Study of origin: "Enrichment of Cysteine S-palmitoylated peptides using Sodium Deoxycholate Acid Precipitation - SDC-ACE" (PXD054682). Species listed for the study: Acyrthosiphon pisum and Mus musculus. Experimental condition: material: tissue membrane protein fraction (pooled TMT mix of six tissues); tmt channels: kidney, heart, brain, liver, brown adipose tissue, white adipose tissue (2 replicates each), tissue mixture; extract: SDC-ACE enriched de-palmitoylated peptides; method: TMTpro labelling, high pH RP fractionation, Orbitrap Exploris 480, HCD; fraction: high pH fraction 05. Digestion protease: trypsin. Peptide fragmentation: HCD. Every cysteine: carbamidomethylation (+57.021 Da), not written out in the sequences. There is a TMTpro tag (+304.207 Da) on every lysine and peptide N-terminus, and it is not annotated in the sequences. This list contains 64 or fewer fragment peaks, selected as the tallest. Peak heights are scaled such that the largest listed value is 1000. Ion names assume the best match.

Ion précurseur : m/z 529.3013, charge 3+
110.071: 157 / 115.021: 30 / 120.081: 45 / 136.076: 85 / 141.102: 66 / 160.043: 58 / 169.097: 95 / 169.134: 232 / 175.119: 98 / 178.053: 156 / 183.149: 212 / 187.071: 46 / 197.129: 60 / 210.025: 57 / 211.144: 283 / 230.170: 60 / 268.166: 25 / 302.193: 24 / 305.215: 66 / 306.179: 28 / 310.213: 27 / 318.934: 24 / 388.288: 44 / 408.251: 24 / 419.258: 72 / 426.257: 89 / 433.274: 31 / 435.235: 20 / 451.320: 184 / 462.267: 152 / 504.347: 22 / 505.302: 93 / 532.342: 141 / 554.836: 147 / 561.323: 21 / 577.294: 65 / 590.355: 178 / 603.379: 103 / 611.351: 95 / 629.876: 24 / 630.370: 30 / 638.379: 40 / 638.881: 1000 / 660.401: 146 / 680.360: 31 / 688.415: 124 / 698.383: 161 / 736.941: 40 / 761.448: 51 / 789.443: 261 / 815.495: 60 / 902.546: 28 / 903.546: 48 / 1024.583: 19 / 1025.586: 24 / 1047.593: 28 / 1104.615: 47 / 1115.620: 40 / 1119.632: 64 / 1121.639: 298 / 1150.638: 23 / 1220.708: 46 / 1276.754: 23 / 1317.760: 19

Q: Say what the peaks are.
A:
cleaved tag 305.22
y_2^2 306.18
b_1 419.26
y_1 451.32
a_2 504.35
b_2 532.34
b_3 603.38
y_2 611.35
b_4 660.40
y_3 698.38
a_5 761.45
b_5 789.44

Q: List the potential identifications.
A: NLAGEVSCK, 0.99